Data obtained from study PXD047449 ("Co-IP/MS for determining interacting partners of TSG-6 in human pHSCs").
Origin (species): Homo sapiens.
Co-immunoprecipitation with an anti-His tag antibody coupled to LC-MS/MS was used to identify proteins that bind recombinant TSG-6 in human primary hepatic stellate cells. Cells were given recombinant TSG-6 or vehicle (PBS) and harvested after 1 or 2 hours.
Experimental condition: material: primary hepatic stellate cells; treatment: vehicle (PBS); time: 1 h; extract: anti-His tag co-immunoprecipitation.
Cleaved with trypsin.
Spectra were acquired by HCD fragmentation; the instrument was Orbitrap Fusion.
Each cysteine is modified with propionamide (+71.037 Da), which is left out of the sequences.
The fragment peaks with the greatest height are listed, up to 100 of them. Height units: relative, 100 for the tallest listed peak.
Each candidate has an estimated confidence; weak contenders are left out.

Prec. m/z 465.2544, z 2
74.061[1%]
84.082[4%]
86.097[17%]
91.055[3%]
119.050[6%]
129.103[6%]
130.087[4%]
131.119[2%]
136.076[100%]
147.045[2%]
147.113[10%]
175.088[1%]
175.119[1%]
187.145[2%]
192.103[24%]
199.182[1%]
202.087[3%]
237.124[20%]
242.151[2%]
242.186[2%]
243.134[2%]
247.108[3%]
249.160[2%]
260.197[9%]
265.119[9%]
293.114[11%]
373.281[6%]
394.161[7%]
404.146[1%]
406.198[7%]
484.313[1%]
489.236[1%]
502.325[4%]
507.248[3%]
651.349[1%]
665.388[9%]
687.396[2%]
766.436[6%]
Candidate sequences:
1) TYEYIIK (highly likely)
Formula: C45H68N8O13
Theoretical neutral mass: 928.4906 Da
Mass error: +3.9 ppm
Intensity explained: 76%
Order not shown by the fragments: T1-Y2
Fragment annotation:
  74.061 a1
  84.082 imm(K-17)
  86.097 imm(L/I)
  129.103 y1-18
  130.087 y1-17
  136.076 imm(Y)
  147.113 y1
  237.124 a2
  242.186 y2-18
  247.108 b2-18
  260.197 y2
  265.119 b2
  293.114 internal YE
  373.281 y3
  394.161 b3
  406.198 internal EYI
  665.388 y5